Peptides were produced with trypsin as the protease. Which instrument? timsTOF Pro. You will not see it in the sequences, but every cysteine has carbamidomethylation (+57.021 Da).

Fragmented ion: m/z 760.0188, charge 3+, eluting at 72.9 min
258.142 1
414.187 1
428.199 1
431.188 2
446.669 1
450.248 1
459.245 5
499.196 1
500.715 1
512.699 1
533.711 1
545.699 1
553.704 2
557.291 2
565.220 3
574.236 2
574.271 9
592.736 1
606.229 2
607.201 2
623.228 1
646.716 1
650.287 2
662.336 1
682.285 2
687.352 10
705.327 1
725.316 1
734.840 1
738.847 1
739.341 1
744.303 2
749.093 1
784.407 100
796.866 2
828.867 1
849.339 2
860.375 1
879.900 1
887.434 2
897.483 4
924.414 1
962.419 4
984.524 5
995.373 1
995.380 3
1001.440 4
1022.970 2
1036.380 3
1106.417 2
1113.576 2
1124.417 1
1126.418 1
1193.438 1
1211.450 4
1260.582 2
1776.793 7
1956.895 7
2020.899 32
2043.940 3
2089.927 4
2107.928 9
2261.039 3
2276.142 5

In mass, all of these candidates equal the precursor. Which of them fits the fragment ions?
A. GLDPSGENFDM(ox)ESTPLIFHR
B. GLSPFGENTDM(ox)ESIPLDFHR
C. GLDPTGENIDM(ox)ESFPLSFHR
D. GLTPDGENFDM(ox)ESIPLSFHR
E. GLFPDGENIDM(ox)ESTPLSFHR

Selected: B, GLSPFGENTDM(ox)ESIPLDFHR.

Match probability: 99%
Assigned peaks:
| m/z | ion |
|---|---|
| 258.142 | b3 |
| 431.188 | PFGE internal |
| 459.245 | y3 |
| 557.291 | y9^2 |
| 574.271 | y4 |
| 687.352 | y5 |
| 738.847 | y12^2 |
| 784.407 | y6 |
| 860.375 | y14^2 |
| 879.900 | y15-18^2 |
| 897.483 | y7 |
| 962.419 | y16^2 |
| 984.524 | y8 |
| 1001.440 | b10-17 |
| 1113.576 | y9 |
| 1260.582 | y10 |
| 1776.793 | y15 |
| 1956.895 | y17-64 |
| 2020.899 | y17 |
| 2043.940 | y18-64 |
| 2089.927 | y18-18 |
| 2107.928 | y18 |